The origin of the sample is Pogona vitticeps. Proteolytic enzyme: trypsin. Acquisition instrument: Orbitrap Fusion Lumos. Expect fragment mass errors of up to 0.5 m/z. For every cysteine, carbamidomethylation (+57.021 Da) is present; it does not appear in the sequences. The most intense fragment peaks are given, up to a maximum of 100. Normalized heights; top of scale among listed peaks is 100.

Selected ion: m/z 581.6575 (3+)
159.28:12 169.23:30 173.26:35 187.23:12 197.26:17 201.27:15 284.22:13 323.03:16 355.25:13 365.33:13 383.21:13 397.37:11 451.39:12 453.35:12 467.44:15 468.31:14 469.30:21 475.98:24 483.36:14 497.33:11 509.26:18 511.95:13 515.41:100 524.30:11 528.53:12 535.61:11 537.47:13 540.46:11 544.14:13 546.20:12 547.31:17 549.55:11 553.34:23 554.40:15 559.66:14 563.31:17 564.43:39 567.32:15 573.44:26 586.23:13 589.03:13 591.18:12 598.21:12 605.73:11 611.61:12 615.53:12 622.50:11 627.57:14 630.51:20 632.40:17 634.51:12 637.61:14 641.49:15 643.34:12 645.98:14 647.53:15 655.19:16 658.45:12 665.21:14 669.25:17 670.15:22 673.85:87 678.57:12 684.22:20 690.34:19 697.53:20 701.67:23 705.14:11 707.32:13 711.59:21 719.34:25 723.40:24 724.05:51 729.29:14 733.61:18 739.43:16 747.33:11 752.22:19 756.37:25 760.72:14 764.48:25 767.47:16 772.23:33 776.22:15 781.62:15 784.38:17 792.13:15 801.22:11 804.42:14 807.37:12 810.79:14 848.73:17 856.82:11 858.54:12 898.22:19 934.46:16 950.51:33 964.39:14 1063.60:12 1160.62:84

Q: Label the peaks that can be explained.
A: 707.32 -> y5; 764.48 -> y6; 950.51 -> y7; 475.98 -> y7^2; 1063.60 -> y8; 1160.62 -> y9; 630.51 -> y10^2; 673.85 -> y11^2; 723.40 -> y12^2; 772.23 -> y13^2; 515.41 -> y13^3; 201.27 -> b2; 173.26 -> a2; 397.37 -> b4 or b8^2; 159.28 -> Imm-W

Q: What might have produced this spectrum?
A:
1. SLPVSVPIWGFKEQR [high, 99%]

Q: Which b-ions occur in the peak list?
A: b2.